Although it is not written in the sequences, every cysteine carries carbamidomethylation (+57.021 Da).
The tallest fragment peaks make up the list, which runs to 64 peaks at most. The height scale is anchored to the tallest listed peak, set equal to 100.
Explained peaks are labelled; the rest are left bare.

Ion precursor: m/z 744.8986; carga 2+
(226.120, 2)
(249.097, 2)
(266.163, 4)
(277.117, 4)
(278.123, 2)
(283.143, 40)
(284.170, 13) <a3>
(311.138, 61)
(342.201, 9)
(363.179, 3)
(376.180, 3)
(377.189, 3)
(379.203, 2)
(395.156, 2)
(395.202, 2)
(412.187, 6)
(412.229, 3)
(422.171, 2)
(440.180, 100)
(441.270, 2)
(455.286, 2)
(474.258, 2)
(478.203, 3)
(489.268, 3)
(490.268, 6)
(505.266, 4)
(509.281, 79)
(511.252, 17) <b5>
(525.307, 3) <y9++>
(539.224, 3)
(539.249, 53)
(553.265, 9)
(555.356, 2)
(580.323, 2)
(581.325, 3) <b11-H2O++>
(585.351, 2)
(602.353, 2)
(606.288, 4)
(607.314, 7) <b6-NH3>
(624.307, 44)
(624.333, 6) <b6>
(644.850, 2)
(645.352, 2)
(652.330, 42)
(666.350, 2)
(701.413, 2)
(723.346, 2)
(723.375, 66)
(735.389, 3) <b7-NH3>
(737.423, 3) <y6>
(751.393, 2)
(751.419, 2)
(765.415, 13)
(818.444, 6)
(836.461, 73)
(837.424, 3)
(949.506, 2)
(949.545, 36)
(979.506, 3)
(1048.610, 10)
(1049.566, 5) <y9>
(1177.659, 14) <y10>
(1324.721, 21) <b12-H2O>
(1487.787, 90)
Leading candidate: DVPQAIQKMAPYK (prob. 80%); else anything else (prob. 20%)
Observed mass: 1487.783 Da

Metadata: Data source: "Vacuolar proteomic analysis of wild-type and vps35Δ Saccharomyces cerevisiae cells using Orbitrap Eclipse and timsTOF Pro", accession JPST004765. Source organism: Saccharomyces cerevisiae. Proteolysis: trypsin.